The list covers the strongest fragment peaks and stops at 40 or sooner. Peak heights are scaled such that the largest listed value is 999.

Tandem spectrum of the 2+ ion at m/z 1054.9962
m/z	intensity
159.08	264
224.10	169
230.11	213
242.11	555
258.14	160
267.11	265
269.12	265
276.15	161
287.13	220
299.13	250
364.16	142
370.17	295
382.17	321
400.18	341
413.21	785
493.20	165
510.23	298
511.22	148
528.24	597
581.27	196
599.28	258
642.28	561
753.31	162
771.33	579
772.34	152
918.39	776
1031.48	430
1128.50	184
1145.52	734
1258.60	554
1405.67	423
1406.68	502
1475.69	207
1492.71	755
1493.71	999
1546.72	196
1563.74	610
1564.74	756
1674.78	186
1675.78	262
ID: GTTGTQASFLNLFENDHEK (confidence 0.99)
Elemental formula: C91H137N25O33
Monoisotopic mass: 2107.9811 Da
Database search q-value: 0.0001
From protein: Adenylosuccinate lyase (Cthe_0741, A3DDE7)
Neutral mass: 2107.978 Da
Annotated peaks: 159.08: b_2 | 230.11: internal TQ | 242.11: b_3-18 | 258.14: y_2-18 | 267.11: internal HE | 269.12: internal GTQ-18 | 276.15: y_2 | 287.13: internal GTQ | 299.13: b_4-18 | 400.18: b_5-18 | 413.21: y_3 | 510.23: y_4-18 | 511.22: y_4-17 | 528.24: y_4 | 599.28: b_7-18 | 642.28: y_5 | 753.31: y_6-18 | 771.33: y_6 | 918.39: y_7 | 1031.48: y_8 | 1128.50: y_9-17 | 1145.52: y_9 | 1258.60: y_10 | 1405.67: y_11 | 1406.68: y_11 iso1 | 1475.69: y_12-17 | 1492.71: y_12 | 1493.71: y_12 iso1 | 1546.72: y_13-17 | 1563.74: y_13 | 1564.74: y_13 iso1 | 1674.78: y_14-17 | 1675.78: y_14-17 iso1

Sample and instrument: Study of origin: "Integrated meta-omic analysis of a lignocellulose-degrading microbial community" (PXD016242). The sample: organism: SEM1b microbial consortium (Ruminiclostridium thermocellum, Coprothermobacter proteolyticus, Methanothermobacter thermautotrophicus and others); material: cells from culture; medium: spruce cellulose medium; time: 18 h. Enzyme used for proteolysis: trypsin. For these measurements the instrument was Q Exactive and fragmentation was done by HCD.